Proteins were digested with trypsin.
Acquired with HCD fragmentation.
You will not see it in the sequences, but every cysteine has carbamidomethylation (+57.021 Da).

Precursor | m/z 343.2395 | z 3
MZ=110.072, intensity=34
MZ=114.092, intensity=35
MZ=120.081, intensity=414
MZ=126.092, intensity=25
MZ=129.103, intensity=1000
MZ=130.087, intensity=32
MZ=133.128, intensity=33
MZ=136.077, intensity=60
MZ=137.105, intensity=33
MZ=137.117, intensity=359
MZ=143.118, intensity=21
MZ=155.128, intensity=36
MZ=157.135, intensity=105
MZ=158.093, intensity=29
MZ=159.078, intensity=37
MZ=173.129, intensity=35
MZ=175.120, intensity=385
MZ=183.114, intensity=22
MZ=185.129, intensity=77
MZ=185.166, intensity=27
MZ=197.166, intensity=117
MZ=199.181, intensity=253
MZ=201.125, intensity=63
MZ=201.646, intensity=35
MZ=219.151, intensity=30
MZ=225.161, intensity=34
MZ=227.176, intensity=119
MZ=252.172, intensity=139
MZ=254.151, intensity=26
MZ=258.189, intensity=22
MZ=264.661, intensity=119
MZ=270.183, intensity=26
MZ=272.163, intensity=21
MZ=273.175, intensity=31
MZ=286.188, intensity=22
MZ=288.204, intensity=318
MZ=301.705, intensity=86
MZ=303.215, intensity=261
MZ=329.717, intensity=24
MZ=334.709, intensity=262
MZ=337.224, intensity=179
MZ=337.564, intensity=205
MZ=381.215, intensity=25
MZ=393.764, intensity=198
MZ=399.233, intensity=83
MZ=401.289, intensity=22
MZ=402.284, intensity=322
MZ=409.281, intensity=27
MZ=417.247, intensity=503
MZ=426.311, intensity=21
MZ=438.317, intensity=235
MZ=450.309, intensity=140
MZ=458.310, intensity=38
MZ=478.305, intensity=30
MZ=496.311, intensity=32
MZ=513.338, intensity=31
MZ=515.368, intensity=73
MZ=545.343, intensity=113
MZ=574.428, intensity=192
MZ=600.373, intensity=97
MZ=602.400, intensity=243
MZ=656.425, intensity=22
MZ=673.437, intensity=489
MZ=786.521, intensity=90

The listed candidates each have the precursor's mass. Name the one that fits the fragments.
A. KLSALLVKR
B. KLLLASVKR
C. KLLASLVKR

The answer is C, KLLASLVKR. For the b and y ions, the match counts are 10 for A, 9 for B and 15 for C.

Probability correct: 0.99
Ion assignments:
158.093  y1-NH3+
175.120  y1+
201.646  y3++
225.161  b2-NH3+
254.151  internal-LAS-H2O
258.189  y4++
272.163  internal-LAS
286.188  y2-NH3+
301.705  y5++
303.215  y2+
337.224  y6++
337.564  p-NH3+++
393.764  y7++
402.284  y3+
409.281  b4-NH3+
426.311  b4+
450.309  y8++
496.311  b5-NH3+
513.338  b5+
515.368  y4+
602.400  y5+
673.437  y6+
786.521  y7+